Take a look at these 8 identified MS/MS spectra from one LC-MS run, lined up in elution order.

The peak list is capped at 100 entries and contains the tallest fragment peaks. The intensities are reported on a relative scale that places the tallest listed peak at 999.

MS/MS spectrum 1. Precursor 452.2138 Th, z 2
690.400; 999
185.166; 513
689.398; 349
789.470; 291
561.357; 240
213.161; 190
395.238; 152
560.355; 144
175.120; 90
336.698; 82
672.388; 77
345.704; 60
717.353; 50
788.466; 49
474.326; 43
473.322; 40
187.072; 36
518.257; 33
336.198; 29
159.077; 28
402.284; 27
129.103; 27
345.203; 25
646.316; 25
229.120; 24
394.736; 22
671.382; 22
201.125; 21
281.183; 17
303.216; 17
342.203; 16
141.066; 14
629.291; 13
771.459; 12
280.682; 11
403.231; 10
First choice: GEAQDEVR - 90%
Modified residues: none
Species: Acididesulfobacillus acetoxydans
Assigned peaks: 175.12 -> y1 | 403.23 -> y3 | 518.26 -> y4 | 646.32 -> y5 | 717.35 -> y6 | 187.07 -> b2 | 629.29 -> y5-NH3 | 159.08 -> a2

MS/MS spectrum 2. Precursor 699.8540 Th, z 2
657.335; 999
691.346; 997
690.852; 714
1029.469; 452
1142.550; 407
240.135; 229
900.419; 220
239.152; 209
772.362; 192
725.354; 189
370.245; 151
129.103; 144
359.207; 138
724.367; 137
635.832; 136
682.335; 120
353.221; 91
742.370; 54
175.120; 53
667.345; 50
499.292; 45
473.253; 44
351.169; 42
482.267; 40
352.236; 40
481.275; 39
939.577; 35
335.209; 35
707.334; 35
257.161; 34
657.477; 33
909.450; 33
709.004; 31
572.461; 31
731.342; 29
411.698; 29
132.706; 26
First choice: QKIEQDPSNPSR - 99%
Modified residues: none
Species: Acididesulfobacillus acetoxydans
Assigned peaks: 175.12 -> y1 | 359.21 -> y3 | 473.25 -> y4 | 657.34 -> y6 | 772.36 -> y7 | 900.42 -> y8 | 1029.47 -> y9 | 1142.55 -> y10 | 635.83 -> y11(2+) | 257.16 -> b2 | 370.25 -> b3 | 499.29 -> b4 | 742.37 -> b6 | 239.15 -> b2-H2O | 240.14 -> b2-NH3 | 352.24 -> b3-H2O | 353.22 -> b3-NH3 | 481.28 -> b4-H2O | 482.27 -> b4-NH3 | 724.37 -> b6-H2O | 725.35 -> b6-NH3 | 411.70 -> b7-NH3(2+) | 909.45 -> b8-NH3 | 690.85 -> prec-H2O(2+) | 691.35 -> prec-NH3(2+)

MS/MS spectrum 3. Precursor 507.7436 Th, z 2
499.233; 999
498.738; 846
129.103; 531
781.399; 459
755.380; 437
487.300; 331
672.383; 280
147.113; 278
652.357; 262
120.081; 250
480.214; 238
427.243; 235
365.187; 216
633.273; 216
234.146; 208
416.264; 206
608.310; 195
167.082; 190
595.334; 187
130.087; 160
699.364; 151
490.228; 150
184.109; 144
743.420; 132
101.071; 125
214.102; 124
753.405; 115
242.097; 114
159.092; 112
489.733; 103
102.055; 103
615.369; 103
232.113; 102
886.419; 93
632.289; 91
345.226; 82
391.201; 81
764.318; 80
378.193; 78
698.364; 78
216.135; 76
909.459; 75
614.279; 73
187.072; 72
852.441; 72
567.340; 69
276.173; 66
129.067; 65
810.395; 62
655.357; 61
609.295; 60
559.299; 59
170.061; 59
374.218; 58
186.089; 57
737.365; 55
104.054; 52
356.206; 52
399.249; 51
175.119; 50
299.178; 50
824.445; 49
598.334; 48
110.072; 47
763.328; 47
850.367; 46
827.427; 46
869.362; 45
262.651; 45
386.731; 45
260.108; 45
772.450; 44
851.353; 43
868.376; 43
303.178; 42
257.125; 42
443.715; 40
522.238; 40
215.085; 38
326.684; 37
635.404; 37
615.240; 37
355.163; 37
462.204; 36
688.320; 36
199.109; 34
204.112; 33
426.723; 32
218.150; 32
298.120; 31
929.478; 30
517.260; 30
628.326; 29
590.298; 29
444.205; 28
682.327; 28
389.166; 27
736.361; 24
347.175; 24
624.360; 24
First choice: QMFKDMSK - 99%
Modified residues: none
Species: Acididesulfobacillus acetoxydans
Assigned peaks: 147.11 -> y1 | 234.15 -> y2 | 365.19 -> y3 | 480.21 -> y4 | 608.31 -> y5 | 755.38 -> y6 | 378.19 -> y6(2+) | 886.42 -> y7 | 443.72 -> y7(2+) | 260.11 -> b2 | 868.38 -> b7 | 129.10 -> y1-H2O | 130.09 -> y1-NH3 | 216.14 -> y2-H2O | 347.18 -> y3-H2O | 462.20 -> y4-H2O | 590.30 -> y5-H2O | 737.37 -> y6-H2O | 242.10 -> b2-H2O | 389.17 -> b3-H2O | 517.26 -> b4-H2O | 632.29 -> b5-H2O | 633.27 -> b5-NH3 | 763.33 -> b6-H2O | 764.32 -> b6-NH3 | 850.37 -> b7-H2O | 851.35 -> b7-NH3 | 101.07 -> a1 | 232.11 -> a2 | 498.74 -> prec-H2O(2+) | 499.23 -> prec-NH3(2+) | 276.17 -> internal-FK | 391.20 -> internal-FKD | 522.24 -> internal-MFKD | 104.05 -> M immonium | 120.08 -> F immonium
Likely interfering peptide: RAQAPAGEAGQAAGRI [z=3] - 345.23 -> y3 | 356.21 -> b3 | 416.26 -> y4 | 427.24 -> b4 | 487.30 -> y5 | 595.33 -> b6 | 652.36 -> b7 | 672.38 -> y7 | 743.42 -> y8 | 781.40 -> b8 | 852.44 -> b9 | 909.46 -> b10 | 929.48 -> y10

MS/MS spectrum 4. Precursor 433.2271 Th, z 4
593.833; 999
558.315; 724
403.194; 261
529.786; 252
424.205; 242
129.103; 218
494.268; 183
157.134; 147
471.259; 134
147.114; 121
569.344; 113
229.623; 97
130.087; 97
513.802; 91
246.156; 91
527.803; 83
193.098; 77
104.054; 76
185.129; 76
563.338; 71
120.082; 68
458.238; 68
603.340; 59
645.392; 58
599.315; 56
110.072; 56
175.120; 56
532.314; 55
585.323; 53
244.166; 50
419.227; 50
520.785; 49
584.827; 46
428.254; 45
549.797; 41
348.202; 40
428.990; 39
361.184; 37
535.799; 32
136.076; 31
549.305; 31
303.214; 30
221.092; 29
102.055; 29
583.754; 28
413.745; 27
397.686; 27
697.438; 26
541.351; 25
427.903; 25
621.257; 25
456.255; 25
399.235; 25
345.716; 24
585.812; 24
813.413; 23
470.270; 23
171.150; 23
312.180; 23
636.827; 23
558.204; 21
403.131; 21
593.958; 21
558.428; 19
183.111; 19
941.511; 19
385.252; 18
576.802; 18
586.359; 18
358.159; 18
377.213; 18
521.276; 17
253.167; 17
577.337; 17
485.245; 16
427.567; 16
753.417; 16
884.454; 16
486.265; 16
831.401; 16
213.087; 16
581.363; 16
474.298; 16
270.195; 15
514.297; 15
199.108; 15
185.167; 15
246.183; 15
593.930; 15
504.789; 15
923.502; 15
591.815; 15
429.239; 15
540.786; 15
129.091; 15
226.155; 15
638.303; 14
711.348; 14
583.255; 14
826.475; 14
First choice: AHRPYKVFASDPDAR - 90%
Modified residues: none
Species: Acididesulfobacillus acetoxydans
Assigned peaks: 175.12 -> y1 | 246.16 -> y2 | 361.18 -> y3 | 458.24 -> y4 | 229.62 -> y4(2+) | 753.42 -> b6 | 377.21 -> b6(2+) | 535.80 -> b9(2+) | 636.83 -> b11(2+) | 110.07 -> H immonium | 120.08 -> F immonium | 136.08 -> Y immonium
Likely interfering peptide: IREGLKEDIVK [z=3] - 147.11 -> y1 | 246.18 -> y2 | 270.20 -> b2 | 399.24 -> b3 | 456.26 -> b4 | 569.34 -> b5 | 603.34 -> y5 | 697.44 -> b6 | 941.51 -> b8

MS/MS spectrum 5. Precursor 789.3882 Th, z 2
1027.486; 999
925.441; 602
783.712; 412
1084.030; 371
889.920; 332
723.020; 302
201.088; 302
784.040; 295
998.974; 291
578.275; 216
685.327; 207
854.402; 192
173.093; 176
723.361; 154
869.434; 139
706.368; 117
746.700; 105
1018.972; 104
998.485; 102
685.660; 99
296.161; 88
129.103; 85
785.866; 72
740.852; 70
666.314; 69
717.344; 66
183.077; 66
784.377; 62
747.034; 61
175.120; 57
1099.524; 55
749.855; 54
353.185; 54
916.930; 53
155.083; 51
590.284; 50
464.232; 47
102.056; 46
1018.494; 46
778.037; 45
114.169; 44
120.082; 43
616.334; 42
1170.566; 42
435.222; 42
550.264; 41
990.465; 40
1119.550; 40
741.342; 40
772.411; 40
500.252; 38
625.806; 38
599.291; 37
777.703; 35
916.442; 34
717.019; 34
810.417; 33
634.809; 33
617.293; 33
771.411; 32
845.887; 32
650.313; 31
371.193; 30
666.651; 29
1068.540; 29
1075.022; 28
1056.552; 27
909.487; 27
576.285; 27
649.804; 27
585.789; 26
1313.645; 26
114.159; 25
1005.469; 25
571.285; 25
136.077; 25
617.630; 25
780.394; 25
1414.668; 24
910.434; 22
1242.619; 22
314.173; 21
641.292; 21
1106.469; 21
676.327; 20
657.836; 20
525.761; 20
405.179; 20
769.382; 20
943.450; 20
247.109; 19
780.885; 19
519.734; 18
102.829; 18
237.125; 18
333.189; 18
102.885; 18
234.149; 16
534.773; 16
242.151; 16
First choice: YTAGEFVGHPDAVSK - 90%
Modified residues: none
Species: Acididesulfobacillus acetoxydans
Assigned peaks: 234.15 -> y2 | 616.33 -> y6 | 810.42 -> y8 | 909.49 -> y9 | 1056.55 -> y10 | 1242.62 -> y12 | 1313.65 -> y13 | 129.10 -> y1-H2O | 247.11 -> b2-H2O | 237.13 -> a2 | 780.39 -> prec-H2O(2+) | 780.89 -> prec-NH3(2+) | 102.06 -> E immonium | 120.08 -> F immonium | 136.08 -> Y immonium
Likely interfering peptide: EALGFAAHRDEATEYKNMSAR [z=3] - 175.12 -> y1 | 201.09 -> b2 | 314.17 -> b3 | 333.19 -> y3 | 371.19 -> b4 | 464.23 -> y4 | 578.28 -> y5 | 706.37 -> y6 | 869.43 -> y7 | 998.49 -> y8 | 1099.52 -> y9 | 1170.57 -> y10

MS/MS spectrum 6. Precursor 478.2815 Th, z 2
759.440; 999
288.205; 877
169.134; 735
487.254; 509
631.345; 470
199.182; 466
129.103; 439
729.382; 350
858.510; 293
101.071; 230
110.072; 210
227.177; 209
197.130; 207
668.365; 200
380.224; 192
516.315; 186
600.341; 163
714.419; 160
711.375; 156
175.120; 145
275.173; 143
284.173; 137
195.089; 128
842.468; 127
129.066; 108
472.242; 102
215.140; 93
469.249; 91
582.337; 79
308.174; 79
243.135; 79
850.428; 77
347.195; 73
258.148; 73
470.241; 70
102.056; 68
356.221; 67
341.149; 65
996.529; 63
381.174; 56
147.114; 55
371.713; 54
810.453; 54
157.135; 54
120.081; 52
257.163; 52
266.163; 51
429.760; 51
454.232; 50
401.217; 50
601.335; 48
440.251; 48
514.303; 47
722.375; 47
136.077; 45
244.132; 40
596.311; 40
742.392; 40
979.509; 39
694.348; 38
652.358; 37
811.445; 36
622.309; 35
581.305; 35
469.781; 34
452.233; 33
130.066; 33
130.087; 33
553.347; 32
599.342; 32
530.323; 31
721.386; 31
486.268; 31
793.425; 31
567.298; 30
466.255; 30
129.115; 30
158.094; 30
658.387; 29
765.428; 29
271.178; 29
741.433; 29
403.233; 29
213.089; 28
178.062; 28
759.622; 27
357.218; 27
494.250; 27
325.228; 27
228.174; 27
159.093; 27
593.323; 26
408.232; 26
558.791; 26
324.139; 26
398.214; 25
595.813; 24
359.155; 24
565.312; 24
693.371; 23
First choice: LLELPDQK - 99%
Modified residues: none
Species: Acididesulfobacillus acetoxydans
Assigned peaks: 147.11 -> y1 | 275.17 -> y2 | 487.25 -> y4 | 244.13 -> y4(2+) | 600.34 -> y5 | 729.38 -> y6 | 842.47 -> y7 | 227.18 -> b2 | 356.22 -> b3 | 129.10 -> y1-H2O | 130.09 -> y1-NH3 | 257.16 -> y2-H2O | 258.15 -> y2-NH3 | 469.25 -> y4-H2O | 711.38 -> y6-H2O | 199.18 -> a2 | 341.15 -> internal-PDQ | 454.23 -> internal-LPDQ | 101.07 -> Q immonium | 102.06 -> E immonium
Likely interfering peptide: GALGHWVEIANHK [z=3] - 129.07 -> b2 | 284.17 -> y2 | 398.21 -> y3 | 582.34 -> y5 | 721.39 -> b7 | 810.45 -> y7 | 850.43 -> b8 | 996.53 -> y8

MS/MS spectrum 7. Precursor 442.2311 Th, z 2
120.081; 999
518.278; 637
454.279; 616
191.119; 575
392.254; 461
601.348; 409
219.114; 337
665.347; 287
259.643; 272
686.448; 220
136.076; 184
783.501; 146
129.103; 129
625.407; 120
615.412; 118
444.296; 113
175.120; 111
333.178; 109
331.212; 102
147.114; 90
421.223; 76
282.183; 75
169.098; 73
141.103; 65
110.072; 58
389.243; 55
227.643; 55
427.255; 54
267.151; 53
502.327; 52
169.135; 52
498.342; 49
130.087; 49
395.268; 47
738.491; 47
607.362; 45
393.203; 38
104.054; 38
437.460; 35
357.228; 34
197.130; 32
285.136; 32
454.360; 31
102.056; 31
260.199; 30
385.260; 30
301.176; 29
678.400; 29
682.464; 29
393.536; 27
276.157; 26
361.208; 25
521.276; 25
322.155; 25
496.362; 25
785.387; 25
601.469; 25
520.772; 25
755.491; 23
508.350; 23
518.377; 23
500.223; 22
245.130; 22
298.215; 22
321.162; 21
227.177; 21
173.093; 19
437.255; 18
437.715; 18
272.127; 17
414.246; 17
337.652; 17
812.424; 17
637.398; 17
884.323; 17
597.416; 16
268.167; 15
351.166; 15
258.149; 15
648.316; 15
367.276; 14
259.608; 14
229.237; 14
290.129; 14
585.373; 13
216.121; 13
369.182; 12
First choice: AFFPVM[Oxidation]R - 99%
Modified residues: oxidation on M6
Species: Acididesulfobacillus acetoxydans
Assigned peaks: 175.12 -> y1 | 322.16 -> y2 | 421.22 -> y3 | 518.28 -> y4 | 259.64 -> y4(2+) | 665.35 -> y5 | 333.18 -> y5(2+) | 812.42 -> y6 | 219.11 -> b2 | 357.23 -> y3-CH4SO | 454.28 -> y4-CH4SO | 227.64 -> y4-CH4SO(2+) | 601.35 -> y5-CH4SO | 648.32 -> y5-NH3 | 301.18 -> y5-CH4SO(2+) | 191.12 -> a2 | 245.13 -> internal-FP | 104.05 -> M immonium | 120.08 -> F immonium
Likely interfering peptide: VPALILEK [z=2] - 147.11 -> y1 | 197.13 -> b2 | 268.17 -> b3 | 276.16 -> y2 | 389.24 -> y3 | 502.33 -> y4 | 615.41 -> y5 | 686.45 -> y6 | 783.50 -> y7

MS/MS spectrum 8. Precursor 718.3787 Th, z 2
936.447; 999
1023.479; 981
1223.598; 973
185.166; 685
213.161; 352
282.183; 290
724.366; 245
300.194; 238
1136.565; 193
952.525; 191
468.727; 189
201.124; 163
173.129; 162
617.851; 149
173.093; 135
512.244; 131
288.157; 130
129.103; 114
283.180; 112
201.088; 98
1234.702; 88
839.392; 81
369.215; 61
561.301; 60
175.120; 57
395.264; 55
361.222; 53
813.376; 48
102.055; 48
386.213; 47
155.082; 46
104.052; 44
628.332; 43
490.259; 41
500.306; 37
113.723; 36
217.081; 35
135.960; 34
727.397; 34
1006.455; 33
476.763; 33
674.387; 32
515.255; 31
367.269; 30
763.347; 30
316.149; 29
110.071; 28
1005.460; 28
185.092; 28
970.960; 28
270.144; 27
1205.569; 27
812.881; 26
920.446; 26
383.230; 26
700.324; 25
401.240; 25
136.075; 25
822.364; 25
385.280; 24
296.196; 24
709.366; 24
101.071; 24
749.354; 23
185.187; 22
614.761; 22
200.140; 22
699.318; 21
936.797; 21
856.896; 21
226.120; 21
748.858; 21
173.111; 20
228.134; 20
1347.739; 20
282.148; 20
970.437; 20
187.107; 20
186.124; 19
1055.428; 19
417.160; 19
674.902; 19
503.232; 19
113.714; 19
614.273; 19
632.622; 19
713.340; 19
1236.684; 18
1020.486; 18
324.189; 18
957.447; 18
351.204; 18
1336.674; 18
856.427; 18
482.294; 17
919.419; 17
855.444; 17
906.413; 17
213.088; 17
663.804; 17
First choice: VISISPDYAESVR - 99%
Modified residues: none
Species: Acididesulfobacillus acetoxydans
Assigned peaks: 175.12 -> y1 | 361.22 -> y3 | 561.30 -> y5 | 724.37 -> y6 | 839.39 -> y7 | 936.45 -> y8 | 468.73 -> y8(2+) | 1023.48 -> y9 | 512.24 -> y9(2+) | 1136.57 -> y10 | 1223.60 -> y11 | 1336.67 -> y12 | 213.16 -> b2 | 300.19 -> b3 | 500.31 -> b5 | 822.36 -> y7-NH3 | 919.42 -> y8-NH3 | 1005.46 -> y9-H2O | 1006.46 -> y9-NH3 | 282.18 -> b3-H2O | 395.26 -> b4-H2O | 185.17 -> a2 | 173.09 -> internal-AE-CO | 173.13 -> internal-IS-CO | 185.09 -> internal-SP | 187.11 -> internal-SV | 201.09 -> internal-AE | 201.12 -> internal-IS | 213.09 -> internal-PD | 217.08 -> internal-ES | 270.14 -> internal-SIS-H2O | 288.16 -> internal-SIS | 316.15 -> internal-ESV | 401.24 -> internal-ISIS | 102.06 -> E immonium | 136.08 -> Y immonium

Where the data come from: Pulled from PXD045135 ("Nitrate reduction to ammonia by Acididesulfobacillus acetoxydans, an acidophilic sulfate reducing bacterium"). The material is from Acididesulfobacillus acetoxydans. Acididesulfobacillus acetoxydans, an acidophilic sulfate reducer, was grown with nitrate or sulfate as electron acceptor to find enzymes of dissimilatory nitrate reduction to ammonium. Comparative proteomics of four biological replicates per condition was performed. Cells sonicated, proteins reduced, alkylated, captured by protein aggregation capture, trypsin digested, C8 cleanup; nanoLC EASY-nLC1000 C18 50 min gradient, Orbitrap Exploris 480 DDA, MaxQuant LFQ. Sample conditions: strain: DSM 29876; material: cells; medium: anoxic basal medium with glycerol and yeast extract; time: mid-exponential phase; treatment: nitrate as electron acceptor (20 mM nitrate). The enzyme used for digestion was trypsin. Run on Orbitrap Exploris 480, fragmented with HCD.